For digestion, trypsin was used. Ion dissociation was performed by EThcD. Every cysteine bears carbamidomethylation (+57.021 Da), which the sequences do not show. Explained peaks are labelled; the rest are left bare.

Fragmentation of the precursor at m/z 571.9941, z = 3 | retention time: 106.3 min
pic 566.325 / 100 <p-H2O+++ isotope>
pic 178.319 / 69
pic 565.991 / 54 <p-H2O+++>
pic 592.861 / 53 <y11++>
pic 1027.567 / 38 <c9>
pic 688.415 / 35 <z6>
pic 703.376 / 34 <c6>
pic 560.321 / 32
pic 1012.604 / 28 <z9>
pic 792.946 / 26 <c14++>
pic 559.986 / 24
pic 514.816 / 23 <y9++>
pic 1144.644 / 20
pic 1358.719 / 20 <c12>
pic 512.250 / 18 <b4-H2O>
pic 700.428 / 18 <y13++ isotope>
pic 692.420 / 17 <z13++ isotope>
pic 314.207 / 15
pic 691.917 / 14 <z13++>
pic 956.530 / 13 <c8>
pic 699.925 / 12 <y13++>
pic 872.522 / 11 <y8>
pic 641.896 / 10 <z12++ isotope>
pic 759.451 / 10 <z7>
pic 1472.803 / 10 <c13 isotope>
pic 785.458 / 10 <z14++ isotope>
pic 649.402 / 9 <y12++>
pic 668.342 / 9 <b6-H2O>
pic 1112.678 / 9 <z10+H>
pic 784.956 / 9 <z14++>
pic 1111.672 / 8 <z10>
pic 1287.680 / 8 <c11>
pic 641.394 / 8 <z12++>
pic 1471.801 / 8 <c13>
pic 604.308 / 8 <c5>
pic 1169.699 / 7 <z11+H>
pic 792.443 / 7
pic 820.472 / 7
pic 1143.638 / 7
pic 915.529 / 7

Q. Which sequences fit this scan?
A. EWTLGVRPAYPALLK (firm, 99%)

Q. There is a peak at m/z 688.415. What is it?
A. Ion: z6. m/z: 688.415. Corresponds to the last 6 residues (YPALLK), charge 1+.

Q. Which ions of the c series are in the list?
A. c5, c6, c8, c9, c11, c12, c13 and c14.

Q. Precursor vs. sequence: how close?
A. The calculated m/z is 571.9944, so the error is -0.5 ppm.

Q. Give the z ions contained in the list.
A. z6, z7, z9, z10, z12, z13 and z14.